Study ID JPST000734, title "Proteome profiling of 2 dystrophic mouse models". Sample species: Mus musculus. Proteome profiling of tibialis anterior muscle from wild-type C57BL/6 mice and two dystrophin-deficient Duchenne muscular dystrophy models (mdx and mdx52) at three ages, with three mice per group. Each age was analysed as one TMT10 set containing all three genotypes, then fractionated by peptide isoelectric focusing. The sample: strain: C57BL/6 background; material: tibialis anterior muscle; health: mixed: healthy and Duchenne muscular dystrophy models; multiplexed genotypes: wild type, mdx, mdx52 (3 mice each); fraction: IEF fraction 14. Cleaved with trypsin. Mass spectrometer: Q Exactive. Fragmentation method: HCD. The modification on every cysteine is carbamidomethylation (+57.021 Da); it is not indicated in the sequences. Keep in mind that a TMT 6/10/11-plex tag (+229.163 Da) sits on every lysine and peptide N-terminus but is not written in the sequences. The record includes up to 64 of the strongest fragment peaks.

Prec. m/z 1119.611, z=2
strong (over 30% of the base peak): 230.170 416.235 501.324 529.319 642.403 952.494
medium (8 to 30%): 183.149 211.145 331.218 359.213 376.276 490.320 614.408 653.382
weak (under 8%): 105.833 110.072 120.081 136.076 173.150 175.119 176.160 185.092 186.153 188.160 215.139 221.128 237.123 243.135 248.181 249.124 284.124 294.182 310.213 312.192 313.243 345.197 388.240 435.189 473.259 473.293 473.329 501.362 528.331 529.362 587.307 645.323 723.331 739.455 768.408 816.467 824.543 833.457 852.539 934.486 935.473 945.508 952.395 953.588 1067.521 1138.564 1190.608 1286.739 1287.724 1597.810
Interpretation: Q(deam)GLLPLTFADPSDYNK - 99%
Mods: deamidation on Q1 | Calculated mass: 2237.1985 Da | Matched intensity: 88% | Measured neutral mass: 2237.207 Da | Residues the ladder does not order: P11-S12
Peak annotations:
b3: 529.319
whole tag: 230.170
b2: 416.235
a3: 501.324
b4: 642.403
y6: 952.494
y3: 653.382
b1: 359.213
y1: 376.276
a4: 614.408
y2: 490.320
a1: 331.218
internal-LP-CO: 183.149
internal-LP: 211.145
imm. Y: 136.076
imm. F: 120.081
b6: 852.539
a2: 388.240
internal-PLT: 312.192
y6-NH3: 935.473
y2-NH3: 473.293
y7: 1067.521
b5: 739.455
y4: 768.408
y6-H2O: 934.486
internal-PLT-H2O: 294.182
a6: 824.543
internal-TF-CO: 221.128
internal-TF: 249.124
b7: 953.588
internal-PLTFAD: 645.323
internal-TFAD: 435.189
internal-ADP: 284.124
internal-LT: 215.139
y8: 1138.564
internal-PS: 185.092